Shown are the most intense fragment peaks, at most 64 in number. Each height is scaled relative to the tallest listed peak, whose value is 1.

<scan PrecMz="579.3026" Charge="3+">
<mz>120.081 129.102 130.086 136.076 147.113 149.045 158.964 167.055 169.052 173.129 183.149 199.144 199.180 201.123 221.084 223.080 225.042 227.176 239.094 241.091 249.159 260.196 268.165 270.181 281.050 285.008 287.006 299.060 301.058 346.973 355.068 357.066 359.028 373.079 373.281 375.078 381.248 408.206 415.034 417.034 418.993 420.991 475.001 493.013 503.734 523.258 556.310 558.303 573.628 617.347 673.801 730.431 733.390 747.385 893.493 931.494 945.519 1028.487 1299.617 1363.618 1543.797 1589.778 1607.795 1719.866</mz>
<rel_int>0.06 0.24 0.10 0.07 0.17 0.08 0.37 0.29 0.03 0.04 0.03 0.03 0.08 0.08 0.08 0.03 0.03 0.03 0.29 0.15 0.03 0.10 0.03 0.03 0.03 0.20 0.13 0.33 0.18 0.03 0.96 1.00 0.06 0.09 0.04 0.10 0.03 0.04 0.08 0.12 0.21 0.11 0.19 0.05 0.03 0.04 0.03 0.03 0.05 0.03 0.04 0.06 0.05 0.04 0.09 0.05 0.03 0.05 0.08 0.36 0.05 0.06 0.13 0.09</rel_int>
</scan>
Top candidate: KDTLM[Oxidation]THYLEDILK
Confidence in the match: 99%
Other possibilities: nothing close
Monoisotopic mass: 1734.8862 Da; Precursor mass error: -0.1 ppm; Intensity explained: 22%; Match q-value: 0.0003; Neutral mass: 1734.886 Da
Fragment assignments:
- b_11, 1363.618
- y_1-H2O, 129.102
- y_1, 147.113
- y_13, 1607.795
- y_1-NH3, 130.086
- y_2, 260.196
- y_7, 893.493
- b_11-CH4SO, 1299.617
- imm. Y, 136.076
- y_6, 730.431
- b_13, 1589.778
- y_13-CH4SO, 1543.797
- prec-NH3+++, 573.628
- y_3, 373.281
- b_11-NH3++, 673.801
- y_5, 617.347
- b_8++, 503.734

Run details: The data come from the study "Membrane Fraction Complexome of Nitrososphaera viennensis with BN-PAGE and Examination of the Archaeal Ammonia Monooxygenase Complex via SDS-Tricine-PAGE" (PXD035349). The origin of the sample is Nitrososphaera viennensis EN76. Sample conditions: strain: EN76; material: membrane fraction; medium: freshwater medium with ammonium chloride and pyruvate; setting: continuous bioreactor culture; extract: n-dodecyl-beta-D-maltoside solubilised membrane proteins, gel bands. Digest: trypsin. MS used: Q Exactive HF. Processing: isotope clusters collapsed and converted to charge 1; other peaks left as measured.